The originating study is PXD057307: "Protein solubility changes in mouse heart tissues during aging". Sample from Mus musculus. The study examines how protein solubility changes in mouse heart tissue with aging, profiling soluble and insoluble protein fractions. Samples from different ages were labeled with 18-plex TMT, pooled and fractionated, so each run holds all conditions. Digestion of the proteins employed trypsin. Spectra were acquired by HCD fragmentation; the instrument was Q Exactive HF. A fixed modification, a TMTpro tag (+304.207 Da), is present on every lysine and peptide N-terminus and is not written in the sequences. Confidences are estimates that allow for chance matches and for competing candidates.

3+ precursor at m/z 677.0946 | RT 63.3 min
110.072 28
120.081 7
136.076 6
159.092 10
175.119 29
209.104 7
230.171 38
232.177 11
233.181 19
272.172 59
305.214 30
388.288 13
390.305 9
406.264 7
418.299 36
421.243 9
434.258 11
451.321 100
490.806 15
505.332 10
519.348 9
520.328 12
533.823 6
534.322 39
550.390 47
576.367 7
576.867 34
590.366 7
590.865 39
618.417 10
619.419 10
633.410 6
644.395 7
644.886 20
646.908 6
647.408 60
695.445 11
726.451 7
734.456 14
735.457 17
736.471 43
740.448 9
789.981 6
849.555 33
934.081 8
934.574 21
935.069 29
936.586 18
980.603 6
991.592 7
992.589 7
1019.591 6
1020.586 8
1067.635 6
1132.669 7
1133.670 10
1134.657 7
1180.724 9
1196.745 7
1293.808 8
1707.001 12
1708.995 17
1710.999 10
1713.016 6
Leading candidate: EKNSILWVK
Certainty: confident
Theoretical neutral mass: 2028.2553 Da
Mass error: +3.3 ppm
Intensity explained: 43%
Bond coverage: 7 of 8
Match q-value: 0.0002
Measured neutral mass: 2028.262 Da
Residues the ladder does not order: K2-N3
Peak annotations: 451.321 (y1), 647.408 (b6^2), 550.390 (y2), 736.471 (y3), 534.322 (b4^2), 590.865 (b5^2), 849.555 (y4), 305.214 (tag ion), 490.806 (b3^2), 434.258 (b1), 159.092 (W immonium), 1180.724 (b5), 740.448 (b7^2), 1293.808 (b6), 406.264 (a1), 789.981 (b8^2), 1067.635 (b4), 980.603 (b3)